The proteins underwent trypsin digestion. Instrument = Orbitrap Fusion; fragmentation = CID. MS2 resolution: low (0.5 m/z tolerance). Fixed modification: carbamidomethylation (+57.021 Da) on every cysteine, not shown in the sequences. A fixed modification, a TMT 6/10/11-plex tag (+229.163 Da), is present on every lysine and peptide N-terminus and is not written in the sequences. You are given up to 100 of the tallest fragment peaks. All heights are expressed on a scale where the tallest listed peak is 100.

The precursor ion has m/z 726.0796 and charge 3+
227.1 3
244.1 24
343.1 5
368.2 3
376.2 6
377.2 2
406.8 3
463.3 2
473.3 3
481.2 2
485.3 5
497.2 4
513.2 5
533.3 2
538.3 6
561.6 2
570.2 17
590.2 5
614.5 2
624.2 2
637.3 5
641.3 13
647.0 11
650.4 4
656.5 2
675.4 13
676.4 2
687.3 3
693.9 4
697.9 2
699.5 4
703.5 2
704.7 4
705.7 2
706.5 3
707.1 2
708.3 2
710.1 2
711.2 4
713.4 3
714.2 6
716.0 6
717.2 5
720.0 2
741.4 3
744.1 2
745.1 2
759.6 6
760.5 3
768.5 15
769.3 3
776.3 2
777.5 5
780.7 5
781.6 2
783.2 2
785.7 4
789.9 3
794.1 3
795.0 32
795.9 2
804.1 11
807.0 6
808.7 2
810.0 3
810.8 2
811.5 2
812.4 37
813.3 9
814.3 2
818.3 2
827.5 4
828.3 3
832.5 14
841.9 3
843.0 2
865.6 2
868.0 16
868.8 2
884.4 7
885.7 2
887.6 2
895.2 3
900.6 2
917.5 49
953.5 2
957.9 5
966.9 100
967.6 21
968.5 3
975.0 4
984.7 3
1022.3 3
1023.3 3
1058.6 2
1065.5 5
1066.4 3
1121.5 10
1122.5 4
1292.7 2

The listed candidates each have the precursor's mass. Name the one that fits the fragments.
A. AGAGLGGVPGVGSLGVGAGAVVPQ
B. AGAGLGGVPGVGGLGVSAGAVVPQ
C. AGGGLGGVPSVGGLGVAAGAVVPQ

Option B: AGAGLGGVPGVGGLGVSAGAVVPQ. Count of matched b and y ions: 12 for A, 14 for B and 9 for C.

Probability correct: 99%
Interpreted peaks: {"966.9": "b22++", "917.5": "b21++", "812.4": "b8+", "795.0": "b18-H2O++", "244.1": "y2+", "570.2": "y6+", "868.0": "b20++", "768.5": "b17++", "832.5": "b19++", "675.4": "b15++", "641.3": "y7+", "647.0": "b14++", "804.1": "b18++", "813.3": "b8+ 13C", "884.4": "y10+", "1065.5": "b11+", "343.1": "y3+", "513.2": "y5+", "590.2": "b13++", "827.5": "y9+", "1066.4": "b11+ 13C", "713.4": "b7+", "1292.7": "b14+"}